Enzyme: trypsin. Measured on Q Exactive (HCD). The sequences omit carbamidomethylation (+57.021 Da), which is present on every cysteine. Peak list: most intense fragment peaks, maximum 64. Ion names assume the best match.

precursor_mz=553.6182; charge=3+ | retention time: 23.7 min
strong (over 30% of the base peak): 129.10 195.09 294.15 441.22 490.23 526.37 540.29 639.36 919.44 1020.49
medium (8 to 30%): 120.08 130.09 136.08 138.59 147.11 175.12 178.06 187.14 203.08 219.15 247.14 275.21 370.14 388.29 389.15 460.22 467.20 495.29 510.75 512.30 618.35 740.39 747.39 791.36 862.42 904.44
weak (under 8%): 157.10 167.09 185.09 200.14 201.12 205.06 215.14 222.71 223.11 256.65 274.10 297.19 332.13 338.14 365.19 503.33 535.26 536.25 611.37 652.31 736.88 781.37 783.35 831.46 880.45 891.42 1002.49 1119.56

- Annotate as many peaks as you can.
  y1+ +K = 147.11; y2+ +K = 275.21; y3+ +L = 388.29; y4+ +D = 503.33; y5+ +D = 618.35; y6+ +E = 747.39; y7+ +D = 862.42; y8+ +G = 919.44; y8++ = 460.22; y9+ +T = 1020.49; y9++ = 510.75; y10+ +V = 1119.56; b2+ +GH = 195.09; b3+ +V = 294.15; b4+ +F = 441.22; b5+ +V = 540.29; b6+ +V = 639.36; y1-H2O+ = 129.10; y1-NH3+ = 130.09; y6-H2O++ = 365.19; a2+ = 167.09; a5+ = 512.30; a6+ = 611.37; internal VT = 201.12; internal VF-CO = 219.15; internal VF = 247.14; internal TGD = 274.10; imm(F) = 120.08

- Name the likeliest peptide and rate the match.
  GHVFVVTGDEDDLKK [99%]